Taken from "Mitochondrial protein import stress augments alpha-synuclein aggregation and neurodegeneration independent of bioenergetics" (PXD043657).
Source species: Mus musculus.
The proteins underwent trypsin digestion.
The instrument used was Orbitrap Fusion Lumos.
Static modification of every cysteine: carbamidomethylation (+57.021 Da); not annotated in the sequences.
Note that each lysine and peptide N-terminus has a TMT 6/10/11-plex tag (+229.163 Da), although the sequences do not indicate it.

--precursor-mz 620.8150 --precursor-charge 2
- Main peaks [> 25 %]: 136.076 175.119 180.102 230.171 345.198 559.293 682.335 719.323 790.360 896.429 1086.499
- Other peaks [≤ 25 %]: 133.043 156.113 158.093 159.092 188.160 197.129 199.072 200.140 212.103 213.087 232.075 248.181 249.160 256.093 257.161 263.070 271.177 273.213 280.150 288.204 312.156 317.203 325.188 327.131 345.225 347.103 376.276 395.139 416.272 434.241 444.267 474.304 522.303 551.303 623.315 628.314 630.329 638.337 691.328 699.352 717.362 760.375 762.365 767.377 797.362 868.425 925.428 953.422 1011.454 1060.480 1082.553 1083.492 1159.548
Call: DVDCAYLR (prob. 99%)
Mods: only the fixed ones
Calculated mass: 1239.6121 Da
Precursor mass error: +2.7 ppm
Observed mass: 1239.615 Da
Fragment matches:
mz,ion
175.119,y1
288.204,y2
522.303,y4
682.335,y5
797.362,y6
896.429,y7
345.198,b1
444.267,b2
559.293,b3
719.323,b4
790.360,b5
953.422,b6
158.093,y1-NH3
271.177,y2-NH3
434.241,y3-NH3
317.203,a1
416.272,a2
691.328,a4
762.365,a5
925.428,a6
232.075,internal CA
347.103,internal DCA
395.139,internal CAY
133.043,C(cam) immonium
136.076,Y immonium
230.171,intact tag
Another precursor seems to contribute: SYASETVVR/2 at m/z 620.84, with y4 474.304, b3 551.303, b4 638.337, b5 767.377, b6 868.425